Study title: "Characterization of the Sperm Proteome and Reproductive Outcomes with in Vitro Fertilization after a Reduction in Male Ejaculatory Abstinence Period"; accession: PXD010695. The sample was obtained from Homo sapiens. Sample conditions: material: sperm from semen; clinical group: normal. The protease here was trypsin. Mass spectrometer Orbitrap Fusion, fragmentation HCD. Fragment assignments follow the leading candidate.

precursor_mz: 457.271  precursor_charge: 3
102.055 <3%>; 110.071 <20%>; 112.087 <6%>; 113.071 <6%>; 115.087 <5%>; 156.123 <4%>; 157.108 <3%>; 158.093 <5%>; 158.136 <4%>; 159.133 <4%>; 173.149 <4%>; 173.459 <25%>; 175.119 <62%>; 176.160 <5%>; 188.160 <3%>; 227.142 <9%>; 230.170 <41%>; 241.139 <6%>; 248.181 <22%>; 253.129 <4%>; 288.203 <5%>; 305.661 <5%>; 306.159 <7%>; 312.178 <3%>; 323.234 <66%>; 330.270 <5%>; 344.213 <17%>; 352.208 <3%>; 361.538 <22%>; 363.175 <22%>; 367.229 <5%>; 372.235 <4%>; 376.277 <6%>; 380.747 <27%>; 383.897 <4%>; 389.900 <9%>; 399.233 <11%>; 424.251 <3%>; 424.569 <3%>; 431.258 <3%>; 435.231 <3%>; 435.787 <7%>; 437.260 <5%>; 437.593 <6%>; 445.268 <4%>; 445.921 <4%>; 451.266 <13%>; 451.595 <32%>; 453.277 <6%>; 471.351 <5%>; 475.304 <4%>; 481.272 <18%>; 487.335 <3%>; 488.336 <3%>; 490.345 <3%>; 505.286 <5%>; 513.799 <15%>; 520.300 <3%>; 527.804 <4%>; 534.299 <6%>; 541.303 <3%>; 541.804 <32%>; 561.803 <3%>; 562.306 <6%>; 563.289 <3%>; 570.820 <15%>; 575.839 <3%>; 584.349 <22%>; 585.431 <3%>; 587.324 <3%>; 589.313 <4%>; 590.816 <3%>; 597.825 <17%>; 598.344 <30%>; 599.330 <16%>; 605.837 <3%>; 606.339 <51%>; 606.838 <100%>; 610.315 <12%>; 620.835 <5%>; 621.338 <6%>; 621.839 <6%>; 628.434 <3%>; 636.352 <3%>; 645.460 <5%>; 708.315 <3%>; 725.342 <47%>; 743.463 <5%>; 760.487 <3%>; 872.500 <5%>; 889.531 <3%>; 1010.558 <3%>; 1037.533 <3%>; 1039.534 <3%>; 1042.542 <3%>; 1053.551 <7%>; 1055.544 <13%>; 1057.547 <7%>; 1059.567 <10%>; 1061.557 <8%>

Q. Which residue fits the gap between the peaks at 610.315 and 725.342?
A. The spacing comes out at 115.027. That corresponds to aspartate (D), residue mass 115.027.

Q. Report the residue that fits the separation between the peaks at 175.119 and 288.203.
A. The residue matching the gap of 113.084 is leucine or isoleucine (L/I), residue mass 113.084.

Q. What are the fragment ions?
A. 175.12 y1, 288.20 y2, 645.46 y3, 323.23 y3++, 760.49 y4, 380.75 y4++, 889.53 y5, 445.27 y5++, 513.80 y6++, 344.21 b1, 481.27 b2, 241.14 b2++, 610.32 b3, 305.66 b3++, 725.34 b4, 363.18 b4++, 541.80 b5++, 598.34 b6++, 157.11 y1-H2O, 158.09 y1-NH3, 628.43 y3-NH3, 743.46 y4-NH3, 372.24 y4-NH3++, 872.50 y5-NH3, 505.29 y6-NH3++, 708.32 b4-NH3, 453.28 a2, 451.27 prec-H2O+++, 451.60 prec-NH3+++, 471.35 internal-K(tmt)I, 102.06 immonium E, 110.07 immonium H, 112.09 immonium R-NH3, 230.17 tag ion

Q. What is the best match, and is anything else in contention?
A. (tmt)-NHEDK(tmt)IR, very high, 99%

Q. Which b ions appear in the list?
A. b1, b2, b3, b4, b5 and b6.

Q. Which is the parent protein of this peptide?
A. EH domain-containing protein 1 (EHD1, Q9H4M9), residues 209 to 215.

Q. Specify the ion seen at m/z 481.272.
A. The ion b2 gives the peak at m/z 481.272; it corresponds to the first 2 residues (NH), charge 1+.